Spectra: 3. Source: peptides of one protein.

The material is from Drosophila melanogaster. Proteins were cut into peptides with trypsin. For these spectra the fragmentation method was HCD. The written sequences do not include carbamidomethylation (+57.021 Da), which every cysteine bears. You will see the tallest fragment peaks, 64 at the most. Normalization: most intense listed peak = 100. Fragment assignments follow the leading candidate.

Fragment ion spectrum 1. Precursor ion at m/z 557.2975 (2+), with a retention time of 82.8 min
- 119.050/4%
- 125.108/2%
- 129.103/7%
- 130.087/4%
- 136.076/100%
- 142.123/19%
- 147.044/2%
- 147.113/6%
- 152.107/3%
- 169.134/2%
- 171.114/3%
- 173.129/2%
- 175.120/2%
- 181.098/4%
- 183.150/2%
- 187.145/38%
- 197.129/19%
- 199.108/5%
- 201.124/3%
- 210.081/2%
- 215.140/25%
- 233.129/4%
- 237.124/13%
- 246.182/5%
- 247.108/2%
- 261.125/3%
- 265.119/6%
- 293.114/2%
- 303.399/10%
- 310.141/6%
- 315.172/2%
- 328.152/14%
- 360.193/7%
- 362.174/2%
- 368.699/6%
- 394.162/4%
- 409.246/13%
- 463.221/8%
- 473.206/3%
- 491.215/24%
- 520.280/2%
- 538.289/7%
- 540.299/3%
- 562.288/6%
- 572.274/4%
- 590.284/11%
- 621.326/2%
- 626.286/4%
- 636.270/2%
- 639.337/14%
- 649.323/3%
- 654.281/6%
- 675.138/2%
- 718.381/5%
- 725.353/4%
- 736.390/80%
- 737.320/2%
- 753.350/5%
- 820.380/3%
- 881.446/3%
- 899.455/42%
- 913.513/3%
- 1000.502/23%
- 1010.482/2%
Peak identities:
147.11: y1+ +K
246.18: y2+ +V
409.25: y3+ +Y
538.29: y4+ +E
639.34: y5+ +T
736.39: y6+ +P
368.70: y6++
899.46: y7+ +Y
1000.50: y8+ +T
215.14: b2+ +IT
129.10: y1-H2O+
130.09: y1-NH3+
520.28: y4-H2O+
621.33: y5-H2O+
718.38: y6-H2O+
881.45: y7-H2O+
197.13: b2-H2O+
360.19: b3-H2O+
187.15: a2+
171.11: internal PT-CO
181.10: internal PT-H2O
199.11: internal PT
233.13: internal YP-CO
237.12: internal TY-CO
247.11: internal TY-H2O
261.13: internal YP
265.12: internal TY
293.11: internal EY
310.14: internal PTE-H2O
328.15: internal PTE
362.17: internal TYP
394.16: internal TEY
463.22: internal TYPT
491.22: internal YPTE
590.28: internal PTEYV
136.08: Y immonium
Assignment: ITYPTEYVK (0.99)

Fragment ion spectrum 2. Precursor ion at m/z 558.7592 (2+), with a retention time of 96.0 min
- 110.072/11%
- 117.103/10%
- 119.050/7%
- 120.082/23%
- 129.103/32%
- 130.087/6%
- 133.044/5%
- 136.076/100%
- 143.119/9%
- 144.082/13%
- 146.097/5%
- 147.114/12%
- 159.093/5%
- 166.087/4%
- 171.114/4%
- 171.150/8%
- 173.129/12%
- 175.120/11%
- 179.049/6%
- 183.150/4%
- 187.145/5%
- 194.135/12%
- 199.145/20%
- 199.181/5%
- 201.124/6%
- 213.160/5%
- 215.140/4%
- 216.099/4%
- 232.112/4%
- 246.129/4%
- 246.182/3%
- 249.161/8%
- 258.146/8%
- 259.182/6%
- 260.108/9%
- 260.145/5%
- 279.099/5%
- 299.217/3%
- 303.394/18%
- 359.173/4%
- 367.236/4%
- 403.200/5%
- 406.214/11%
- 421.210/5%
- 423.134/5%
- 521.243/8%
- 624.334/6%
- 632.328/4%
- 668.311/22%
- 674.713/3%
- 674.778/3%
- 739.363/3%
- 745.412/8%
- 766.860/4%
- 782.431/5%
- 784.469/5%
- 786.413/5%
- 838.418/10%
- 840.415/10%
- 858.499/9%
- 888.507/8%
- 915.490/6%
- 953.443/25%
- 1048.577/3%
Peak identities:
147.11: y1+ +K
246.18: y2+ +V
406.21: y3+ +C
521.24: y4+ +D
668.31: y5+ +F
838.42: y7+ +GI
953.44: y8+ +N[+0.9840]
279.10: b2+ +YN[+0.9840]
129.10: y1-H2O+
130.09: y1-NH3+
423.13: internal FDC
120.08: F immonium
133.04: C(cam) immonium
136.08: Y immonium
Assignment: YN[+0.9840]GIFDCVK (0.99)

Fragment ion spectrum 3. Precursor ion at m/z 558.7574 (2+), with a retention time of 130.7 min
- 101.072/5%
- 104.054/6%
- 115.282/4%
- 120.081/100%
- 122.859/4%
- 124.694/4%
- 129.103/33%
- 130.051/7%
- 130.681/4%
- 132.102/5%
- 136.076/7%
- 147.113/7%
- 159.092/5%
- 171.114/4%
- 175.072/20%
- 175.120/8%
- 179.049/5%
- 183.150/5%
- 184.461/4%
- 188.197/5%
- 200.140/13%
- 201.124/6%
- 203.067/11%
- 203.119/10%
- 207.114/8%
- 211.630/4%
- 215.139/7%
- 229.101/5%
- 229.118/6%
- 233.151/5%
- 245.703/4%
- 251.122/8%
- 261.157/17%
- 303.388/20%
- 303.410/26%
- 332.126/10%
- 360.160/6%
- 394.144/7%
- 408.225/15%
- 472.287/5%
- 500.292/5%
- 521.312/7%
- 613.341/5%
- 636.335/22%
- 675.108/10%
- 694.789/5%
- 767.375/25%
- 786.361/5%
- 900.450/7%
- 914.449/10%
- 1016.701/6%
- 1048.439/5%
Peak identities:
147.11: y1+ +K
261.16: y2+ +N
408.23: y3+ +F
521.31: y4+ +L
636.34: y5+ +D
767.38: y6+ +M
914.45: y7+ +F
203.07: b2+ +DS
129.10: y1-H2O+
332.13: b3-H2O+
175.07: a2+
201.12: internal DL-CO
229.12: internal DL
360.16: internal MDL
394.14: internal FMD
104.05: M immonium
120.08: F immonium
Assignment: DSFMDLFNK (0.99)

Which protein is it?
Citrate transport protein (sea, Q7KSQ0).

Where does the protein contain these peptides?
ITYPTEYVK (50-58), YNGIFDCVK (72-80), DSFMDLFNK (306-314).

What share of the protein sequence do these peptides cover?
27 out of 317 residues (9%).